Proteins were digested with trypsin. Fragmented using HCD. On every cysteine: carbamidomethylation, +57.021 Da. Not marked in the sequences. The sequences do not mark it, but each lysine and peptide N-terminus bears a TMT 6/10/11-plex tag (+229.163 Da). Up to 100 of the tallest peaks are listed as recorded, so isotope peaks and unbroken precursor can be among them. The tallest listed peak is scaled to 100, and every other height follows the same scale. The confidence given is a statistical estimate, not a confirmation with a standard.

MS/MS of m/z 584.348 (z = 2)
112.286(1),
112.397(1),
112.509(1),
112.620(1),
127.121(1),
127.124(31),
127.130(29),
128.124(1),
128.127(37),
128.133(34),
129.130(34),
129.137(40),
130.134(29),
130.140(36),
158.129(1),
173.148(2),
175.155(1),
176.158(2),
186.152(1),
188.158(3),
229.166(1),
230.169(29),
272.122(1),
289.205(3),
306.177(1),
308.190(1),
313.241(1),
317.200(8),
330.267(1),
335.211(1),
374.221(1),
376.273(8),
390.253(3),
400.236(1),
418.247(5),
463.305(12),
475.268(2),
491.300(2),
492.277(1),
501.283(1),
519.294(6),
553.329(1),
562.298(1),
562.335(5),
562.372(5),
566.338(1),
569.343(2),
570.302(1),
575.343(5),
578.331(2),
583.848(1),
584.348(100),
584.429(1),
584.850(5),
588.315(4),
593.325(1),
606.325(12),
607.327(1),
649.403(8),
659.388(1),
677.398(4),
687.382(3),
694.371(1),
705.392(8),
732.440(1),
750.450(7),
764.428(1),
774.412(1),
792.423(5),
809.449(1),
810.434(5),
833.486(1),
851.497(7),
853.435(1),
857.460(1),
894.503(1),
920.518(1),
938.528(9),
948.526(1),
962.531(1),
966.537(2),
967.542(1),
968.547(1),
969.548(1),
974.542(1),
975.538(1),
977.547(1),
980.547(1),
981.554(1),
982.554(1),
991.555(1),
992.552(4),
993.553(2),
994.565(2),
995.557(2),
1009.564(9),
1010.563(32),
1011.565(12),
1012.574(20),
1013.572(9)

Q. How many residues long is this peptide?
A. It has 7 residues.

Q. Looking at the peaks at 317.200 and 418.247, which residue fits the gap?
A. Peak-to-peak difference 101.047; matches threonine (T), residue mass 101.048.

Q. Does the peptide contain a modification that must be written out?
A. No modifications to list.

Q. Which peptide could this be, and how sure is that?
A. STTSVSK
Reliability: 99%
Other candidates: -

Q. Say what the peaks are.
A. 127.12 (reporter), 127.12 (reporter), 127.13 (reporter), 128.12 (reporter), 128.13 (reporter), 128.13 (reporter), 129.13 (reporter), 129.14 (reporter), 130.13 (reporter), 130.14 (reporter), 230.17 (intact tag), 289.21 (a1), 317.20 (b1), 376.27 (y1), 390.25 (a2), 400.24 (b2-H2O), 418.25 (b2), 463.31 (y2), 491.30 (a3), 501.28 (b3-H2O), 519.29 (b3), 562.37 (y3), 575.34 (parent-H2O²⁺), 578.33 (a4), 584.35 (parent²⁺), 584.85 (parent²⁺ iso1), 588.32 (b4-H2O), 606.33 (b4), 607.33 (b4 iso1), 649.40 (y4), 677.40 (a5), 687.38 (b5-H2O), 705.39 (b5), 732.44 (y5-H2O), 750.45 (y5), 764.43 (a6), 774.41 (b6-H2O), 792.42 (b6), 833.49 (y6-H2O), 851.50 (y6)

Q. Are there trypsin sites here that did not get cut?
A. No.